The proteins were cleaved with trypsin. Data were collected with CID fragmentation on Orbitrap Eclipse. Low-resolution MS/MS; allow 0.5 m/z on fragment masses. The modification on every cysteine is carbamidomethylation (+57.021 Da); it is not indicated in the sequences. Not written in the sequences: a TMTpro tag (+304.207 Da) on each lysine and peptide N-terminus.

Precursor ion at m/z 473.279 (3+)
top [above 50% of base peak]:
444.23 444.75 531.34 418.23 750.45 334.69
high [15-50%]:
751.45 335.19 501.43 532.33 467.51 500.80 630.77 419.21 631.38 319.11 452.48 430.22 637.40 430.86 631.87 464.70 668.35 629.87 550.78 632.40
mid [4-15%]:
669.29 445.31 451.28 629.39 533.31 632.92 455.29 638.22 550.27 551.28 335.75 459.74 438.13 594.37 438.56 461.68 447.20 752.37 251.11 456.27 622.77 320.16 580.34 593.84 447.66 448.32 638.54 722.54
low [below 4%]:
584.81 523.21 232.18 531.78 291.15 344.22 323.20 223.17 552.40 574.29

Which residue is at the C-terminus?
Arginine, R.

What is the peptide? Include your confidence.
FAGGLHLVSGR
Match probability: 99%

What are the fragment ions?
  232.18 y2
  319.11 y3
  418.23 y4
  531.34 y5
  668.35 y6
  334.69 y6(2+)
  580.34 b3
  637.40 b4
  750.45 b5
  444.23 b6(2+)
  500.80 b7(2+)
  550.27 b8(2+)
  593.84 b9(2+)
  467.51 p-18(3+)
  419.21 y4 13C
  638.22 b4 13C

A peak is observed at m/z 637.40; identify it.
m/z: 637.40 | Ion: b4 | Description: the first 4 residues (FAGG), charge 1+

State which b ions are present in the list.
b3, b4, b5, b6, b7, b8 and b9.